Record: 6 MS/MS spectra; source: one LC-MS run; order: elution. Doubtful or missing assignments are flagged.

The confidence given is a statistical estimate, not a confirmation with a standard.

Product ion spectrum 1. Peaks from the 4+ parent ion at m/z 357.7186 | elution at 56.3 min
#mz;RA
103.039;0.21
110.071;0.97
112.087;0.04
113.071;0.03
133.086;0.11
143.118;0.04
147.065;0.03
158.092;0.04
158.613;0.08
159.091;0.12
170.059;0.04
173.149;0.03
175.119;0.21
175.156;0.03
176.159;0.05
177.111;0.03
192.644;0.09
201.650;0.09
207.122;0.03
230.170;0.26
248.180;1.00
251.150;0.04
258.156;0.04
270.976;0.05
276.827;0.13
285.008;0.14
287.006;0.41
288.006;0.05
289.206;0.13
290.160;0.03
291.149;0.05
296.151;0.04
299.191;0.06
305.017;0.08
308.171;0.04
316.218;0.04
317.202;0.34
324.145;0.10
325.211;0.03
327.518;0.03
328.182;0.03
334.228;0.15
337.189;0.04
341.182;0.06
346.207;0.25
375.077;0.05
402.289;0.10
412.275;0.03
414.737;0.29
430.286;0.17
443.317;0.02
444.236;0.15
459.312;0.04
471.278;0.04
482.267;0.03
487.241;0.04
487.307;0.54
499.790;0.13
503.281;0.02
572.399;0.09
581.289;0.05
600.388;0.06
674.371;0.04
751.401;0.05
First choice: none found

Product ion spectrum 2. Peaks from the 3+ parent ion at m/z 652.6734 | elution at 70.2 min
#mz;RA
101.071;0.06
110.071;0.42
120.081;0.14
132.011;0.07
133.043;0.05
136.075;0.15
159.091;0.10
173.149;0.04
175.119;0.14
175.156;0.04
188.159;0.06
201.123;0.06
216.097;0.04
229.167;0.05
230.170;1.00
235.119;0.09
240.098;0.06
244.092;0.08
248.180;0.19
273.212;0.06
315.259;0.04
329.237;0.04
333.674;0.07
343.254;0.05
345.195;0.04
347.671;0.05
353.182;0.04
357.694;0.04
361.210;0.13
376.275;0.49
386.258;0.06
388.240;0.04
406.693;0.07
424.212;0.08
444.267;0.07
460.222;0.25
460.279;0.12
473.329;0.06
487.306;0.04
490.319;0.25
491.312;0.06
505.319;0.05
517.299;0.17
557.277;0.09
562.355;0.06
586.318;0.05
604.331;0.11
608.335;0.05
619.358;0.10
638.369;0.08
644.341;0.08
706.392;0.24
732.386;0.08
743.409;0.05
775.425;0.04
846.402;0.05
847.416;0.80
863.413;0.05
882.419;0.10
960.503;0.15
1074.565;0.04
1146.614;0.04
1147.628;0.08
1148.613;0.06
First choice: [+229.1629]-M[+15.9949]VGSQDILC[+57.0215]SENK[+229.1629] isolated at M+1
Estimated probability: 0.55
Peak assignments:
- 376.275: y1
- 490.319: y2
- 619.358: y3
- 706.392: y4
- 863.413: b6
- 101.071: imm(Q)
- 133.043: imm(C(cam))
- 230.170: cleaved tag

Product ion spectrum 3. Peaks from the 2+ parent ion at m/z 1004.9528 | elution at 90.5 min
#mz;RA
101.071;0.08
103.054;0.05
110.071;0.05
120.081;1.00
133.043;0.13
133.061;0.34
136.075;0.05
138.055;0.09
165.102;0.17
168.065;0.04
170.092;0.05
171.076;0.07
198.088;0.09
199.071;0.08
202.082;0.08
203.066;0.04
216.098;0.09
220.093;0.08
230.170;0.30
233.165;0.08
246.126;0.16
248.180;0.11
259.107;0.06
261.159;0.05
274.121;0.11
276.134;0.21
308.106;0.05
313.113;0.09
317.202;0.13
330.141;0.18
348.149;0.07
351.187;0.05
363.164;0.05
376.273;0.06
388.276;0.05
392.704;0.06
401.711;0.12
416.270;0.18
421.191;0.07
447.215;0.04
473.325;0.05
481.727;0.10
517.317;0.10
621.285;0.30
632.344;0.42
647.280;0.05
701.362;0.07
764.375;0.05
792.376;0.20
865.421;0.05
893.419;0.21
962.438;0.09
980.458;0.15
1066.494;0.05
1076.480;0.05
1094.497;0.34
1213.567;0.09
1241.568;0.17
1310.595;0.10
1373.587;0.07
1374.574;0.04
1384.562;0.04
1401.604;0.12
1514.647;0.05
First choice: [+229.1629]-SVTDC[+57.0215]TSNFC[+57.0215]LFQSN
Estimated probability: 0.99
Share of listed intensity explained: 72%; Cleavages seen: 13 of 14; Organism: Bos taurus; Peptide ends: one end was not made by the enzyme
Peak assignments:
- 133.061: y1
- 220.093: y2
- 348.149: y3
- 317.202: b1
- 416.270: b2
- 517.317: b3
- 632.344: b4
- 792.376: b5
- 893.419: b6
- 980.458: b7
- 1094.497: b8
- 1241.568: b9
- 1401.604: b10
- 202.082: y2-H2O
- 203.066: y2-NH3
- 330.141: y3-H2O
- 962.438: b7-H2O
- 1076.480: b8-H2O
- 1384.562: b10-NH3
- 388.276: a2
- 764.375: a5
- 1213.567: a9
- 198.088: internal-QS-H2O
- 216.098: internal-QS
- 233.165: internal-LF-CO
- 246.126: internal-C[+57.0215]L-CO
- 261.159: internal-LF
- 274.121: internal-C[+57.0215]L
- 276.134: internal-FQ
- 308.106: internal-FC[+57.0215]
- 363.164: internal-FQS
- 421.191: internal-FC[+57.0215]L
- 101.071: imm(Q)
- 120.081: imm(F)
- 133.043: imm(C(cam))
- 230.170: cleaved tag

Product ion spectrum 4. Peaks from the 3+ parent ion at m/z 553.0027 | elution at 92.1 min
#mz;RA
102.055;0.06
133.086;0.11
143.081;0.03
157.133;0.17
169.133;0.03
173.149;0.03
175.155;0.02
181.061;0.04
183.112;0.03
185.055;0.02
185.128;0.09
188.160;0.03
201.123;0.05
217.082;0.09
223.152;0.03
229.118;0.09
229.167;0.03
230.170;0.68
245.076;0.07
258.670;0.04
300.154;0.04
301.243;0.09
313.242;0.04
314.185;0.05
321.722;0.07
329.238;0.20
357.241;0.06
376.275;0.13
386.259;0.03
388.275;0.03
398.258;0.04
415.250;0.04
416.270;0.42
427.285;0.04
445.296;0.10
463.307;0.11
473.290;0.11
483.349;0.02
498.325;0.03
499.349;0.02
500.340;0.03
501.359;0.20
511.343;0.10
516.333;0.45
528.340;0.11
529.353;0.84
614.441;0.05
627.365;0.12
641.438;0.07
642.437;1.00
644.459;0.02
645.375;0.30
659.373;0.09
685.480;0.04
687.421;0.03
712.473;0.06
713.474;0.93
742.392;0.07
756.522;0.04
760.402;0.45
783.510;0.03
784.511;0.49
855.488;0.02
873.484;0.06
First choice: [+229.1629]-VSILAAIDEAS[-18.0106]K[+229.1629]
Estimated probability: 0.90
Share of listed intensity explained: 85%; Cleavages seen: 11 of 11; Organism: Bos taurus
Peak assignments:
- 376.275: y1
- 445.296: y2
- 223.152: y2++
- 516.333: y3
- 258.670: y3++
- 645.375: y4
- 760.402: y5
- 873.484: y6
- 329.238: b1
- 416.270: b2
- 529.353: b3
- 642.437: b4
- 713.474: b5
- 784.511: b6
- 427.285: y2-H2O
- 498.325: y3-H2O
- 627.365: y4-H2O
- 314.185: y4-H2O++
- 742.392: y5-H2O
- 398.258: b2-H2O
- 511.343: b3-H2O
- 301.243: a1
- 388.275: a2
- 501.359: a3
- 614.441: a4
- 685.480: a5
- 143.081: internal-AA
- 157.133: internal-LA-CO
- 183.112: internal-SI-H2O
- 185.128: internal-LA
- 201.123: internal-SI
- 217.082: internal-DE-CO
- 229.118: internal-ID
- 245.076: internal-DE
- 300.154: internal-AID
- 102.055: imm(E)
- 230.170: cleaved tag

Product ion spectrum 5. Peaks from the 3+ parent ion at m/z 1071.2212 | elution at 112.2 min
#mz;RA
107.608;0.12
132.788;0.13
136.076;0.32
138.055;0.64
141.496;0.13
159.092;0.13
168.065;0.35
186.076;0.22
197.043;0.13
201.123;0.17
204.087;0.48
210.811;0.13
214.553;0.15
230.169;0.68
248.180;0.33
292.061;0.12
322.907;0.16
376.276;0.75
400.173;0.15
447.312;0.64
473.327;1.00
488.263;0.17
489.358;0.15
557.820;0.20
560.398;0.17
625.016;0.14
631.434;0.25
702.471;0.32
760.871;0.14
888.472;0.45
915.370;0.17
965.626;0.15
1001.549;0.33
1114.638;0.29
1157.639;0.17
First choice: [+229.1629]-WSALSGGILAC[+57.0215]TVEESTEDC[+57.0215]IAAIAK[+229.1629] isolated at M+1
Estimated probability: 0.90
Share of listed intensity explained: 40%; Cleavages seen: 8 of 25; Organism: Bos taurus
Peak assignments:
- 376.276: y1
- 447.312: y2
- 560.398: y3
- 631.434: y4
- 702.471: y5
- 888.472: b7
- 1001.549: b8
- 1114.638: b9
- 159.092: imm(W)
- 230.169: cleaved tag

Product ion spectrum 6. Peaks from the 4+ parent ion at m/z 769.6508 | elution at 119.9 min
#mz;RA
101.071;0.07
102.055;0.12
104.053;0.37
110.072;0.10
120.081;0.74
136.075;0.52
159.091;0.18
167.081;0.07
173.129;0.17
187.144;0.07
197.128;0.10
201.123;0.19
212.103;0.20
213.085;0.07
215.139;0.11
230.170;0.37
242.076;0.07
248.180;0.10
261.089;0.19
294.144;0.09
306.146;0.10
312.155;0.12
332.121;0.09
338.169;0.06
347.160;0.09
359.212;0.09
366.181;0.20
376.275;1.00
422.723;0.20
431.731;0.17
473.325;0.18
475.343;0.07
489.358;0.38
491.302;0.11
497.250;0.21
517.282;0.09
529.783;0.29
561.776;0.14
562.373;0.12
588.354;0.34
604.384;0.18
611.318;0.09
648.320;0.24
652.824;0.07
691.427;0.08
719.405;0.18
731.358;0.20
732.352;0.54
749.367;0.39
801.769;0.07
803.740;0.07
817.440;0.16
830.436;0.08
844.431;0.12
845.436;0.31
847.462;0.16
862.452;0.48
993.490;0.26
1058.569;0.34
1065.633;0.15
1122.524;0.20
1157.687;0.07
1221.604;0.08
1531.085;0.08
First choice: [+229.1629]-DATMTIMEISLLTGFYPNQDDLK[+229.1629] isolated at M+1
Estimated probability: 0.99
Share of listed intensity explained: 66%; Cleavages seen: 13 of 22; Organism: Bos taurus
Peak assignments:
- 376.275: y1
- 489.358: y2
- 604.384: y3
- 719.405: y4
- 847.462: y5
- 1058.569: y7
- 529.783: y7++
- 611.318: y8++
- 517.282: b3
- 648.320: b4
- 749.367: b5
- 862.452: b6
- 993.490: b7
- 1122.524: b8
- 830.436: y5-NH3
- 731.358: b5-H2O
- 844.431: b6-H2O
- 173.129: internal-IS-CO
- 187.144: internal-TI-CO
- 197.128: internal-TI-H2O
- 201.123: internal-IS
- 212.103: internal-PN
- 215.139: internal-TI
- 261.089: internal-ME
- 306.146: internal-TGF
- 101.071: imm(Q)
- 102.055: imm(E)
- 104.053: imm(M)
- 120.081: imm(F)
- 136.075: imm(Y)
- 230.170: cleaved tag
- 845.436: b6-H2O iso1

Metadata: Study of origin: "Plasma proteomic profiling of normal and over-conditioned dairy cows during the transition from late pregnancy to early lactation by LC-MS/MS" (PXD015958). The material is from Bos taurus. The study asks how the plasma proteome of dairy cows changes during the transition from late pregnancy to early lactation, and whether it differs between over-conditioned (high body condition score) and normal cows. Plasma from 5 cows per group at days -49, +7 and +21 relative to calving was measured by TMT 10plex quantitative proteomics, with a pooled internal standard in each plex. Conditions of this sample: strain: Holstein; material: blood plasma. Enzyme: trypsin. Mass spectrometer: Q Exactive Plus.